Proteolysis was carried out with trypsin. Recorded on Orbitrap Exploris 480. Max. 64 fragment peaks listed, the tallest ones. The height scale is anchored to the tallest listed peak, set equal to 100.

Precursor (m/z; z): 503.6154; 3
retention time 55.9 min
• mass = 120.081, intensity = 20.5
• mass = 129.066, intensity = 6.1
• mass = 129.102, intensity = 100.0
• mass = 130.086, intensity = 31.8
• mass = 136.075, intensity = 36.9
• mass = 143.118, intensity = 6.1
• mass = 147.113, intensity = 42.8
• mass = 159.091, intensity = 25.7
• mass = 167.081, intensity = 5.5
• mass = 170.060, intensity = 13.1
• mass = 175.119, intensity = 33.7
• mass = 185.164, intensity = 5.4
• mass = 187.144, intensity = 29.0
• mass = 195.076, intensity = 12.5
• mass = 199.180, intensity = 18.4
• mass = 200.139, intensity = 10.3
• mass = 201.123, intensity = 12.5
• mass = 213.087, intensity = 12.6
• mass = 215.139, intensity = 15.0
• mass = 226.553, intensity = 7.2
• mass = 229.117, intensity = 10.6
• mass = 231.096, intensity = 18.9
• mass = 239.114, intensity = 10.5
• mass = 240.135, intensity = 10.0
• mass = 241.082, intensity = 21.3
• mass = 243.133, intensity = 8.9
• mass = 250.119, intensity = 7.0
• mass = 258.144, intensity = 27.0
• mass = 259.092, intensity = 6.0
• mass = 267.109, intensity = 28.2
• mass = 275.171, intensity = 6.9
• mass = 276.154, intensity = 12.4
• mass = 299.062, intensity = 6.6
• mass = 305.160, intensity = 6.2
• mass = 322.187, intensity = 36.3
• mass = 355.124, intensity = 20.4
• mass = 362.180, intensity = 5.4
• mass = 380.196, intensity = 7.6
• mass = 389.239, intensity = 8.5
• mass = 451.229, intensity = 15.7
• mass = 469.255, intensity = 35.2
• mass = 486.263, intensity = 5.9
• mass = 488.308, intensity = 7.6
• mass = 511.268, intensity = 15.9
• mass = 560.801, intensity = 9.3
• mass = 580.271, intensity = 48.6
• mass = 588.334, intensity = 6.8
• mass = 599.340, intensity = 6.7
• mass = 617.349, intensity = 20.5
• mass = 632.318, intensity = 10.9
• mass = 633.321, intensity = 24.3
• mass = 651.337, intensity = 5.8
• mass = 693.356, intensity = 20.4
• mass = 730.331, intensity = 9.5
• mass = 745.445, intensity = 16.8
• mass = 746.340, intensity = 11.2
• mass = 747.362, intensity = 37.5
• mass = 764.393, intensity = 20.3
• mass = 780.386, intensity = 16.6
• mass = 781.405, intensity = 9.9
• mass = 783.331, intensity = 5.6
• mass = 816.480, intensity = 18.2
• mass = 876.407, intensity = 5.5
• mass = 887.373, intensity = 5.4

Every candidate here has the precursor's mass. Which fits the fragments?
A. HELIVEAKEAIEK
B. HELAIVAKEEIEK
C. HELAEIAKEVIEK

Candidate C. Tally of matched b and y ions: 7 for A, 8 for B and 15 for C.

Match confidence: 99%
Annotation:
129.102	y1-H2O
130.086	y1-NH3
147.113	y1
239.114	a2
258.144	y2-H2O
267.109	b2
276.154	y2
362.180	b3-H2O
380.196	b3
389.239	y3
451.229	b4
488.308	y4
511.268	b9^2
560.801	b10^2
580.271	b5
599.340	y5-H2O
617.349	y5
693.356	b6
745.445	y6
764.393	b7
816.480	y7